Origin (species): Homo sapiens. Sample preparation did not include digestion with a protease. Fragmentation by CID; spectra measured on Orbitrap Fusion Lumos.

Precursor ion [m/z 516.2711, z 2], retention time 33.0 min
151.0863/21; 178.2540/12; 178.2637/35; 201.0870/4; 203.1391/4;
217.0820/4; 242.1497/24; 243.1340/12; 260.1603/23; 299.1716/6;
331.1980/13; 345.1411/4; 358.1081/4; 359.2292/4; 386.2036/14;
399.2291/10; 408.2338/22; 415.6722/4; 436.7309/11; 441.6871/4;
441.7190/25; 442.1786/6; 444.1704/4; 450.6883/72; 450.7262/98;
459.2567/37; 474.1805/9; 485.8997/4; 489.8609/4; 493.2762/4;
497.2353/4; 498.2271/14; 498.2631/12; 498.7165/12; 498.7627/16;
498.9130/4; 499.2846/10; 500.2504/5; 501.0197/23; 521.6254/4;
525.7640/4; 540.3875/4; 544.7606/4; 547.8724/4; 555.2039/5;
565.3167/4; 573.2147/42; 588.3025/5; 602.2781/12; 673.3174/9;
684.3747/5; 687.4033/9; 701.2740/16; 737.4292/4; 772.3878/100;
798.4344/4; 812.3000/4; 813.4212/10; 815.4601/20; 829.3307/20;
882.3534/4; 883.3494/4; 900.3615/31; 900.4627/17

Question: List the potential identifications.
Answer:
#1 SEQEKAVQL - 99%

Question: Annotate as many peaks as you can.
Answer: 772.3878 = b7 | 450.7262 = b8++ | 441.7190 = b8-H2O++ | 242.1497 = y2-H2O | 260.1603 = y2 | 408.2338 = y7++ | 815.4601 = y7 | 386.2036 = internal-QEK | 243.1340 = y2-NH3 | 602.2781 = b5 | 399.2291 = y7-H2O++ | 687.4033 = y6 | 673.3174 = b6 | 474.1805 = b4 | 299.1716 = internal-AVQ | 217.0820 = b2 | 359.2292 = y3 | 345.1411 = b3 | 798.4344 = y7-NH3

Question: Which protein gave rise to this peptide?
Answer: Protein 4.2 (EPB42, P16452), residues 501 to 509.

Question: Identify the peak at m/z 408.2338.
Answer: The peak at m/z 408.2338 belongs to y7++, i.e. the last 7 residues (QEKAVQL), charge 2+.

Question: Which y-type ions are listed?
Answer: y2, y3, y6 and y7.